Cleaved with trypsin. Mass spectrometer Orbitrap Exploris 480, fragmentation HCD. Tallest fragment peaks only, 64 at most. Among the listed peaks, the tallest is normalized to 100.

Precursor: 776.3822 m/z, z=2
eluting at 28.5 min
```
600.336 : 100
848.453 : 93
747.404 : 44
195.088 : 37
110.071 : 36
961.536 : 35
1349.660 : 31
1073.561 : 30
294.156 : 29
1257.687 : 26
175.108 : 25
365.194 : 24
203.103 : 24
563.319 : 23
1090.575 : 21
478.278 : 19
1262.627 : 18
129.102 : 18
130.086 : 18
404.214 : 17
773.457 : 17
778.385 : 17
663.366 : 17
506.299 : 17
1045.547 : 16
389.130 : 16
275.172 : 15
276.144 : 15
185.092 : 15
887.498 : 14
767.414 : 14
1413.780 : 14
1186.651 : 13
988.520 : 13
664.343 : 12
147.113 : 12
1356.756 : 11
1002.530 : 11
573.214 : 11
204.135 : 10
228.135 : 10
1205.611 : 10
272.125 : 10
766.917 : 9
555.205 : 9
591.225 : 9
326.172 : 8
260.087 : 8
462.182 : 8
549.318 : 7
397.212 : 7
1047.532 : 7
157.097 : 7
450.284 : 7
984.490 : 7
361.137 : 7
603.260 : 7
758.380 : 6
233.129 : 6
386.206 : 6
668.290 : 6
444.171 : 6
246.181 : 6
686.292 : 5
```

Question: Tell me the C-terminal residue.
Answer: Lysine, written K.

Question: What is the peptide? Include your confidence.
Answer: {"TTSGDEITFPVEAGK": "99%"}

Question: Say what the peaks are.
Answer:
- y1-H2O, 129.102
- y1-NH3, 130.086
- y1, 147.113
- a2, 175.108
- b2-H2O, 185.092
- b2, 203.103
- y2, 204.135
- int SGD, 260.087
- b3-H2O, 272.125
- y3, 275.172
- int PVE, 326.172
- int TSGD, 361.137
- y4-H2O, 386.206
- int SGDE, 389.130
- int PVEA, 397.212
- y4, 404.214
- b5-H2O, 444.171
- b5, 462.182
- b6-H2O, 573.214
- b6, 591.225
- y6, 600.336
- y7, 747.404
- y8, 848.453
- y9, 961.536
- y10-NH3, 1073.561
- y10, 1090.575
- y11, 1205.611
- y12, 1262.627
- y13, 1349.660
Probably mixed in: HGVAIADNPLGPYVK [z=2] - b2 195.088, y2 246.181, b3 294.156, b4 365.194, b5 478.278, y4 506.299, b6 549.318, y5 563.319, b7 664.343, y7 773.457, b8 778.385, y8 887.498, b10 988.520, y9 1002.530, b11 1045.547, y11 1186.651, y12 1257.687, y13 1356.756, y14 1413.780